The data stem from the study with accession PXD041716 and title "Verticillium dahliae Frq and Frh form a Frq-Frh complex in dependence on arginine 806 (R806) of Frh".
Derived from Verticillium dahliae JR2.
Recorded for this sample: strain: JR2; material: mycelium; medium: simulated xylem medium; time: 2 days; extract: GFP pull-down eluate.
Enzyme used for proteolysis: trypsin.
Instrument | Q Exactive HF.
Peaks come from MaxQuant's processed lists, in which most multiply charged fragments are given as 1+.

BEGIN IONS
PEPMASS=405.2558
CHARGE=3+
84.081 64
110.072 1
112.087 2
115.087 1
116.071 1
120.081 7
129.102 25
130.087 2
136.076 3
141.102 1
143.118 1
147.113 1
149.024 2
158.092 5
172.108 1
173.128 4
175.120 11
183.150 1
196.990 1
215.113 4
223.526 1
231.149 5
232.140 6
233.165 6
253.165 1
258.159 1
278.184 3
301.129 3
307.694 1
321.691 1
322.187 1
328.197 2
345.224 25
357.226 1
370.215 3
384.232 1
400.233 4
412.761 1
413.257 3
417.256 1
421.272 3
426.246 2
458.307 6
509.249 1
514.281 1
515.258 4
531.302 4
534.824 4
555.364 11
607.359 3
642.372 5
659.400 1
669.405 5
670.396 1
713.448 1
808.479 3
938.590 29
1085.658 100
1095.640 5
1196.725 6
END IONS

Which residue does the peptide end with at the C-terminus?
Arginine, i.e. R.

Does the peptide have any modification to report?
No, there is none to report.

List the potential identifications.
1) KFIRNPLLGR - confident, 99%

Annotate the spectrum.
84.08 (imm K-NH3), 112.09 (imm R-NH3), 120.08 (imm F), 158.09 (y1-NH3), 175.12 (y1), 215.11 (y2-NH3), 232.14 (y2), 258.16 (b2-H2O), 278.18 (y5^2), 321.69 (b5-NH3^2), 328.20 (y3-NH3), 345.22 (y3), 370.22 (b6-NH3^2), 413.26 (y7^2), 458.31 (y4), 531.30 (int(FIRN)), 534.82 (y9-NH3^2), 555.36 (y5), 642.37 (b5-NH3), 659.40 (b5), 669.41 (y6), 808.48 (y7-NH3), 938.59 (y8), 1085.66 (y9)

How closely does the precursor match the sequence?
The m/z should be 405.2558 in theory, so the error is 0.0 ppm.